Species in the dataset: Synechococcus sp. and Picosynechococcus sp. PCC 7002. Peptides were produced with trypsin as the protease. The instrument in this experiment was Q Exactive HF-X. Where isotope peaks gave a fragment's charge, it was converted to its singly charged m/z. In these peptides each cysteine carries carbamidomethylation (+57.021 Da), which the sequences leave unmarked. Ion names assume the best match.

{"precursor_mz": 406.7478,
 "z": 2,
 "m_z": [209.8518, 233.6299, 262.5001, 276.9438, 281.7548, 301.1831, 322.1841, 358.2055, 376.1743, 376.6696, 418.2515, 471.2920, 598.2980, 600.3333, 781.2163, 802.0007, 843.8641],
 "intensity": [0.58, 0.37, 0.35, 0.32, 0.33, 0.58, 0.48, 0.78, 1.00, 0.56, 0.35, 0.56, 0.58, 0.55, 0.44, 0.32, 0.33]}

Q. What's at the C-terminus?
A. Lysine, i.e. K.

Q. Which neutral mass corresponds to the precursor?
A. Multiplying (m/z − 1.00728) by 2 gives a neutral mass of 811.481 Da.

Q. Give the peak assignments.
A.
301.18: y3 +PGK
358.21: y4 +G
471.29: y5 +I
600.33: y6 +E

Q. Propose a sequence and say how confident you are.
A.
1) VLEIGPGK (prob. 0.99)